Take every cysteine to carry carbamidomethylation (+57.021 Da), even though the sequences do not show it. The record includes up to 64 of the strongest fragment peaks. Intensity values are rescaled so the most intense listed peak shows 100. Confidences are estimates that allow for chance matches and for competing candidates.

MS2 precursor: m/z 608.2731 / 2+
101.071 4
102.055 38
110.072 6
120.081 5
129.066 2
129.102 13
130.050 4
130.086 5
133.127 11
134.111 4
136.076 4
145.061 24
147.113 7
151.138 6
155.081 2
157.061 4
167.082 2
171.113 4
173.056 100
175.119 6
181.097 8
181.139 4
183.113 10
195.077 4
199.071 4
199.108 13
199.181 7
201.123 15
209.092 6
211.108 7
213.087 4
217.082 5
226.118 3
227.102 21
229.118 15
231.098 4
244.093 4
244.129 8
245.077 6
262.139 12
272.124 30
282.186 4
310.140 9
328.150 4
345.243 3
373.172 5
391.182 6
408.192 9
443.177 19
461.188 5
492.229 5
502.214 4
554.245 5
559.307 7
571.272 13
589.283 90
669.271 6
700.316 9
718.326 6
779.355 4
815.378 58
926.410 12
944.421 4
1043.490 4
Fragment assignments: {"102.055": "imm E", "129.102": "y1-H2O", "130.086": "y1-NH3", "145.061": "a1", "147.113": "y1", "171.113": "int PT-CO", "173.056": "b1", "181.097": "int PT-H2O", "199.108": "int PT", "201.123": "int VE-CO", "209.092": "int EP-H2O", "211.108": "int VE-H2O", "213.087": "int TE-H2O", "217.082": "int ED-CO", "227.102": "int EP", "229.118": "int VE", "231.098": "int TE", "244.129": "a2", "245.077": "int ED", "262.139": "y2", "272.124": "b2", "310.140": "int EPT-H2O", "328.150": "int EPT", "373.172": "a3", "391.182": "y3", "408.192": "y7++", "443.177": "int PTED", "492.229": "y4", "554.245": "int PEPTE", "571.272": "y5-H2O", "589.283": "y5", "669.271": "int PEPTED", "700.316": "y6-H2O", "718.326": "y6", "815.378": "y7", "926.410": "y8-H2O", "944.421": "y8", "1043.490": "y9"}
Proposed peptide: [Carbamyl]-EVEPEPTEDK (prob. 99%)
Modified residues: carbamylation on the N-terminus | Calculated monoisotopic mass: 1214.5303 Da | Mass error: +1.1 ppm | Share of listed intensity explained: 83% | Backbone bonds with an ion: 9 of 9 | Taxon: Homo sapiens | Neutral mass: 1214.532 Da | Order not shown by the fragments: none

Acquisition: The sample material stems from Homo sapiens. Sample conditions: material: T lymphocyte nuclei; extract: TiO2 phosphopeptide enrichment; silac mix: resting vs IL-2 stimulated 5 min. Peptides were generated by digestion with trypsin. Fragmentation type: HCD.